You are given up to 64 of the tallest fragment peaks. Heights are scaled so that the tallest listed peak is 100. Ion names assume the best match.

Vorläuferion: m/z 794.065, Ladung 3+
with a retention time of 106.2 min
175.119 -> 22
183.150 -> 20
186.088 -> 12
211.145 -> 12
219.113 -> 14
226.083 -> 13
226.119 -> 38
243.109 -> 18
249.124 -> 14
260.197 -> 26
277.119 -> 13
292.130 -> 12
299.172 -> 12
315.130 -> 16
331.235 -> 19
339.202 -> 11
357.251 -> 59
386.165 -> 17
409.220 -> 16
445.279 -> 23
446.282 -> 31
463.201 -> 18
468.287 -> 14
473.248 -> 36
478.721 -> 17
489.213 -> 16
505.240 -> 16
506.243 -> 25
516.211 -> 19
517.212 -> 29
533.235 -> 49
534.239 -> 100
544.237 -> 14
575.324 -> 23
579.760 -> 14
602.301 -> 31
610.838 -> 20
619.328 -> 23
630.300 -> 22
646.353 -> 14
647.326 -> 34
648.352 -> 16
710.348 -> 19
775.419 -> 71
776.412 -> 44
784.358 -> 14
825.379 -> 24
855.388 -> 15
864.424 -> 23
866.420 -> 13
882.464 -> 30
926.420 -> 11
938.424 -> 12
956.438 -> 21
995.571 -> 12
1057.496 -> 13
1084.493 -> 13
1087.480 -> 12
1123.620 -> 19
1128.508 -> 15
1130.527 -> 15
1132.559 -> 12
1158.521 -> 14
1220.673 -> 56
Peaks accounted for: nothing assigned
Possible sequences: no peptide assigned
Neutral mass: 2379.173 Da

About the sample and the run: The sample was prepared from Bombyx mori. Digestion: trypsin. Spectra were recorded on Orbitrap Exploris 480 using HCD fragmentation.